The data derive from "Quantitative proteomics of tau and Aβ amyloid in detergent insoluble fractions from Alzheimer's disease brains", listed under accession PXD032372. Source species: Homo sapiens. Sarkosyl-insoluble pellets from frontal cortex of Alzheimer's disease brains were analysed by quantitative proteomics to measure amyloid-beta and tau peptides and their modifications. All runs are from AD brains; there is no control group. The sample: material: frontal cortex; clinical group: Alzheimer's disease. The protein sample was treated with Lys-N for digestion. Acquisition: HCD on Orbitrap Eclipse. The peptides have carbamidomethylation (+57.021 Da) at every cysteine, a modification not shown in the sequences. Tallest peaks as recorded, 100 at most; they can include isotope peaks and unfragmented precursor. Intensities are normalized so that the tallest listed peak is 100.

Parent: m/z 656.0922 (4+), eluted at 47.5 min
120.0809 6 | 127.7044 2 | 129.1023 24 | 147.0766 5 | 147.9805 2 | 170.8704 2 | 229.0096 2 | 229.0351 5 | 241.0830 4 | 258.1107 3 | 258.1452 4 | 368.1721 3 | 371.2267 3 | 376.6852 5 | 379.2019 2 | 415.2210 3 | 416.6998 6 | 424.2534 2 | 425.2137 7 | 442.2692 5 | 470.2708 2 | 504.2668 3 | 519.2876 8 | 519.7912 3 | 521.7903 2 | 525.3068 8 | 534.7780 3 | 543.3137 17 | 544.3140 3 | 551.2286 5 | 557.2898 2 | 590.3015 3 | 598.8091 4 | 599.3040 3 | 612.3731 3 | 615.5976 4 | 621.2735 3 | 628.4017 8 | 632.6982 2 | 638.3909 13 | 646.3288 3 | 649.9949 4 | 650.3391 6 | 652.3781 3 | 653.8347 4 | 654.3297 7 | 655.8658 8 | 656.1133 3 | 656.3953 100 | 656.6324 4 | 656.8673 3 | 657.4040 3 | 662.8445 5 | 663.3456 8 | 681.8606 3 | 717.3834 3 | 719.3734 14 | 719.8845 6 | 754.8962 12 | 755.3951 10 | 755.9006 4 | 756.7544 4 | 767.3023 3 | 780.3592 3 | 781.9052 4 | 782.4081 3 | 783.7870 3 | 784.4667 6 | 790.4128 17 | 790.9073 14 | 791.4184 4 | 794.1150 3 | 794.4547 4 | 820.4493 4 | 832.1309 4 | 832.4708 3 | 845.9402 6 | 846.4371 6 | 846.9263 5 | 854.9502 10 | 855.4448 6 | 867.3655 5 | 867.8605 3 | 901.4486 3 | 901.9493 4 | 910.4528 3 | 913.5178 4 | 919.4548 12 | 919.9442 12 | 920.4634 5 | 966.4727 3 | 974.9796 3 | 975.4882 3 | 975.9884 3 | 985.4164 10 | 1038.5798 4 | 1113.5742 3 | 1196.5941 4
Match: KLEATLQEEAAIQQEHREKELQ
Assignment confidence: confident, 99%
PTMs: none | Monoisotopic mass: 2620.3457 Da | Error: -2.3 ppm | Explained intensity: 41% | Bond coverage: 14 of 21 | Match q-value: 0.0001 | Species: Homo sapiens | Neutral mass: 2620.340 Da
Labelled peaks: y_1 147.0766 | QE internal 258.1107 | EK internal 258.1452 | b_3 371.2267 | LEAT internal 415.2210 | b_4-H2O 424.2534 | b_4 442.2692 | b_5-H2O 525.3068 | y_8²⁺ 534.7780 | b_5 543.3137 | b_5 13C 544.3140 | b_10²⁺ 557.2898 | y_9-NH3²⁺ 590.3015 | y_9²⁺ 598.8091 | b_6-H2O 638.3909 | y_5 646.3288 | y_10-H2O²⁺ 653.8347 | y_10-NH3²⁺ 654.3297 | y_10²⁺ 662.8445 | y_11²⁺ 719.3734 | y_12²⁺ 754.8962 | y_12²⁺ 13C 755.3951 | y_12²⁺ 13C2 755.9006 | y_13-NH3²⁺ 781.9052 | y_13-NH3²⁺ 13C 782.4081 | b_7 784.4667 | y_13²⁺ 790.4128 | y_13²⁺ 13C 790.9073 | y_14-H2O²⁺ 845.9402 | y_14-H2O²⁺ 13C 846.4371 | y_14²⁺ 854.9502 | y_14²⁺ 13C 855.4448 | b_16-H2O²⁺ 901.4486 | b_16-NH3²⁺ 901.9493 | b_16²⁺ 910.4528 | y_15²⁺ 919.4548 | y_16-NH3²⁺ 974.9796 | y_16-NH3²⁺ 13C 975.4882 | y_16-NH3²⁺ 13C2 975.9884 | b_10 1113.5742 | y_9 1196.5941